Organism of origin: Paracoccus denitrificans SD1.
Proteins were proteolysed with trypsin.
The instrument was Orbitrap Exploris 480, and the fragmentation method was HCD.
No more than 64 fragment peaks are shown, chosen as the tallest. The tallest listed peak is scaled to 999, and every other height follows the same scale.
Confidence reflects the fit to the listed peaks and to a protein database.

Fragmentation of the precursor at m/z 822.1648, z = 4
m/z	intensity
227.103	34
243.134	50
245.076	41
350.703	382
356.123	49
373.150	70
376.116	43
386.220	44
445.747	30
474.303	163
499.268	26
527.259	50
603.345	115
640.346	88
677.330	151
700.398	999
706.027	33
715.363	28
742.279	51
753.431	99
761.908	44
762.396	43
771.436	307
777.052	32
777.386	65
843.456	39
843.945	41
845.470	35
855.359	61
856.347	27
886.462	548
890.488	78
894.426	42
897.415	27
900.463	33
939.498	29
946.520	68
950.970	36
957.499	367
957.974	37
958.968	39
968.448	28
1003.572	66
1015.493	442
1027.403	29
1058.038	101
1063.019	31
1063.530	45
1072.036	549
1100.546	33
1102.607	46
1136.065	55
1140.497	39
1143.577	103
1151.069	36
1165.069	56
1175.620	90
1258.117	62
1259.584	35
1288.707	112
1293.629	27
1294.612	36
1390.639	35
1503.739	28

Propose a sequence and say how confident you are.
LEFHLLHIGDLPHYNDDLWADAPESVLR [high, 99%]

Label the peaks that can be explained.
227.10: internal PE
243.13: b2
350.70: y6 2+
373.15: internal WAD
386.22: y7 2+
445.75: b7 2+
474.30: y4
499.27: a4
527.26: b4
603.35: y5
640.35: b5
677.33: b17 3+
700.40: y6
742.28: internal PHYNDD
753.43: b6
761.91: b13 2+
771.44: y7
777.05: b19 3+
777.39: b19 3+ isotope
886.46: y8
890.49: b7
900.46: b15 2+
939.50: y9-H2O
957.50: y9
957.97: b16 2+
1003.57: b8
1015.49: b17 2+
1063.02: b18-H2O 2+
1063.53: b18-NH3 2+
1072.04: b18 2+
1143.58: y10
1165.07: b19 2+
1175.62: b10
1258.12: b21 2+
1288.71: b11
1293.63: b22 2+